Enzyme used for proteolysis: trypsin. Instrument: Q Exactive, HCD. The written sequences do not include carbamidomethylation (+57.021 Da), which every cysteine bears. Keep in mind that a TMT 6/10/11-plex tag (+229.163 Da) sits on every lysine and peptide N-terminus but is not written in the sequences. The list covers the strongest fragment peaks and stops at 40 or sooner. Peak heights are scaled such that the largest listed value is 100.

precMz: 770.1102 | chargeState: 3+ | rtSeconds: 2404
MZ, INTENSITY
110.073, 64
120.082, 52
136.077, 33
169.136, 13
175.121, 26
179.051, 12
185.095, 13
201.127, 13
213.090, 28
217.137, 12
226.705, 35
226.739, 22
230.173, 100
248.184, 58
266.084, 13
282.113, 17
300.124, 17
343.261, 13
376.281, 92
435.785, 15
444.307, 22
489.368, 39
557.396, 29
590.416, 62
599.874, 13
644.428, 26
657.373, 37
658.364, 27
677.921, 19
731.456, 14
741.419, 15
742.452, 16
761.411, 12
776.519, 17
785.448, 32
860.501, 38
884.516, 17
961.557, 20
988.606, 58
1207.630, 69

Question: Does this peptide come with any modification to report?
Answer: Nope.

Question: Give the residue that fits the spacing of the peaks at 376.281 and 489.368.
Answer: The gap is 113.087, which matches leucine or isoleucine (L/I), residue mass 113.084.

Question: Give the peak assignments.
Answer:
mz,ion
230.173,cleaved tag
376.281,y1
1207.630,b9
590.416,y3
988.606,y7
489.368,y2
860.501,b6
557.396,b3
644.428,b4
444.307,b2
961.557,b7
300.124,PDS internal
776.519,y5
282.113,PDS-H2O internal
731.456,b5

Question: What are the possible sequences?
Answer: TILSSETMDIPDSVTIK
Confidence: near certain

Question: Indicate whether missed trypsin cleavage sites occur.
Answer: No.

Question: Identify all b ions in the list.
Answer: b2, b3, b4, b5, b6, b7 and b9.

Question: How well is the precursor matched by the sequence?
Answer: The m/z should be 770.0956 in theory, so the error is +19.0 ppm.